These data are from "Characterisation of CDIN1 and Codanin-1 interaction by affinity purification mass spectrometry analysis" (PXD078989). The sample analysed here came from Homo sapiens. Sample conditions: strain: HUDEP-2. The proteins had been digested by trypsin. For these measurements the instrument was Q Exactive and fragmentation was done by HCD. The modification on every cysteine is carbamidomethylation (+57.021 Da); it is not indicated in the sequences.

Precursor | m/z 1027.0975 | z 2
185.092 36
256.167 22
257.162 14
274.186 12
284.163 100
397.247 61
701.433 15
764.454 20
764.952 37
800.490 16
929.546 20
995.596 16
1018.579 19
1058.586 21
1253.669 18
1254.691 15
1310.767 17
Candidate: (+42.01)-AAVLESLLREEVSVAAVVR
Confidence in the match: 0.99
Modified residues: acetylation on the N-terminus | Chemical formula: C90H157N25O29 | Monoisotopic mass: 2052.1579 Da | Error: +11.0 ppm | Cleavages seen: 9 of 18 | Protein: Codanin-1 (CDAN1, Q8IWY9) | Position in protein: 2-20 | Species: Homo sapiens | Observed mass: 2052.180 Da
Annotation: 185.09 is b2; 256.17 is a3; 257.16 is y2-17; 274.19 is y2; 284.16 is b3; 397.25 is b4; 701.43 is y7; 764.45 is y14^2; 800.49 is y8; 929.55 is y9; 995.60 is b9; 1018.58 is parent-17^2; 1058.59 is y10; 1253.67 is b11; 1310.77 is y12-17